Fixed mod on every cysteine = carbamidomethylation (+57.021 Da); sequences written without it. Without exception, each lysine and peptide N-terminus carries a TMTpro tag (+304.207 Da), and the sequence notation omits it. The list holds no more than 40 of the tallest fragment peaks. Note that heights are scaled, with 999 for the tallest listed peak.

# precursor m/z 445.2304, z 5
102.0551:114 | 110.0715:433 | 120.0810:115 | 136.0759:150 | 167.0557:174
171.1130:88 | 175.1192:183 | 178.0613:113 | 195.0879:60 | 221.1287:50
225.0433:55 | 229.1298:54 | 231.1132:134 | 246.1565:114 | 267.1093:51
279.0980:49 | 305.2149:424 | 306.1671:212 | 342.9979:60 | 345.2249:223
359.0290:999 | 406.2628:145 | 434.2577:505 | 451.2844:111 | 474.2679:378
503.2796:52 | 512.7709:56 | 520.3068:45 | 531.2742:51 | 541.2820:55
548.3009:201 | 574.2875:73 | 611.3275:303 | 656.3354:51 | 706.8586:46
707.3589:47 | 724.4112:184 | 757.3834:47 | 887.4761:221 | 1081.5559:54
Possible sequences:
1. ENPTTFM[+15.9949]GHYLHEVAR - fairly high, 90%
Calculated mass: 2221.0911 Da
Share of listed intensity explained: 68%
Bond coverage: 11 of 15
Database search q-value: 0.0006
Protein's organism: Mus musculus
Neutral mass: 2221.116 Da
Explained peaks:
102.0551:114 "immonium E" | 110.0715:433 "immonium H" | 120.0810:115 "immonium F" | 136.0759:150 "immonium Y" | 167.0557:174 "unassigned"
171.1130:88 "VA internal" | 175.1192:183 "y1" | 178.0613:113 "unassigned" | 195.0879:60 "GH internal" | 221.1287:50 "unassigned"
225.0433:55 "unassigned" | 229.1298:54 "y2-NH3" | 231.1132:134 "unassigned" | 246.1565:114 "y2" | 267.1093:51 "HE internal"
279.0980:49 "unassigned" | 305.2149:424 "tag ion" | 306.1671:212 "y5^2" | 342.9979:60 "unassigned" | 345.2249:223 "y3"
359.0290:999 "unassigned" | 406.2628:145 "a1" | 434.2577:505 "b1" | 451.2844:111 "unassigned" | 474.2679:378 "y4"
503.2796:52 "unassigned" | 512.7709:56 "y8^2" | 520.3068:45 "a2" | 531.2742:51 "b2-NH3" | 541.2820:55 "y9^2"
548.3009:201 "b2" | 574.2875:73 "unassigned" | 611.3275:303 "y5" | 656.3354:51 "unassigned" | 706.8586:46 "unassigned"
707.3589:47 "unassigned" | 724.4112:184 "y6" | 757.3834:47 "unassigned" | 887.4761:221 "y7" | 1081.5559:54 "y9"

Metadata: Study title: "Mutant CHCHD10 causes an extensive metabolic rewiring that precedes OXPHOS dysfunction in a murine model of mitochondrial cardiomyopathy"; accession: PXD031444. The sample was prepared from Mus musculus. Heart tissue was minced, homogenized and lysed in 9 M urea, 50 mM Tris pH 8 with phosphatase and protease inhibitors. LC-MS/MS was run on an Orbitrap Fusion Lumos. Experimental condition: material: heart. The digesting enzyme was trypsin. Tandem mass spectra were obtained on Orbitrap Fusion Lumos by means of HCD fragmentation.